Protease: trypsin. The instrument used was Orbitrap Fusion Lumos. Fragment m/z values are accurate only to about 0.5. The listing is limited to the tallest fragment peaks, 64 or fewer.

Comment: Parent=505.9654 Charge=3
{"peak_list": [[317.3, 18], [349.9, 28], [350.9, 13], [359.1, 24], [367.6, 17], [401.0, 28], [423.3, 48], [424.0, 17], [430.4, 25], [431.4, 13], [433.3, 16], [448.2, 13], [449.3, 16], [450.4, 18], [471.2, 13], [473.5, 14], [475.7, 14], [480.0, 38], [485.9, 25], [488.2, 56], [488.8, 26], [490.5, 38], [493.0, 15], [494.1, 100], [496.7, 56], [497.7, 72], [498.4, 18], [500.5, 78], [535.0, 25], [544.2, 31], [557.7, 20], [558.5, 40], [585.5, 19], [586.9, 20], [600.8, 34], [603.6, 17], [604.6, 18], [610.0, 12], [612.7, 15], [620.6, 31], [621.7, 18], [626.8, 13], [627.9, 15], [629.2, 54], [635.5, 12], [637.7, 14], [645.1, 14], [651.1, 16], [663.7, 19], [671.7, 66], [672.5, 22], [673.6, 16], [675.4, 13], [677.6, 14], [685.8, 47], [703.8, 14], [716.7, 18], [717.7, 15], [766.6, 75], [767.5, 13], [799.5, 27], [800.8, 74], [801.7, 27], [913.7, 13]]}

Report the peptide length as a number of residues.
It has 13 residues.

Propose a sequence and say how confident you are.
KFPETIELQIGLK
Confidence: 99%
Competing matches: -

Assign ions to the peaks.
y3+ = 317.3 | y4+ = 430.4 | y5+ = 558.5 | y6+ = 671.7 | y7+ = 800.8 | y7++ = 401.0 | y8+ = 913.7 | b5+ = 603.6 | b6++ = 359.1 | b7++ = 423.3 | b8++ = 480.0 | b9++ = 544.2 | b10++ = 600.8 | b11++ = 629.2 | b12++ = 685.8 | b5-H2O+ = 585.5 | y6+ 13C = 672.5 | y7+ 13C = 801.7

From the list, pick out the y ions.
y3, y4, y5, y6, y7 and y8.

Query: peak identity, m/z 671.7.
That's y6+ at m/z 671.7, in other words the last 6 residues (LQIGLK), charge 1+.

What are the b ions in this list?
b5, b6, b7, b8, b9, b10, b11 and b12.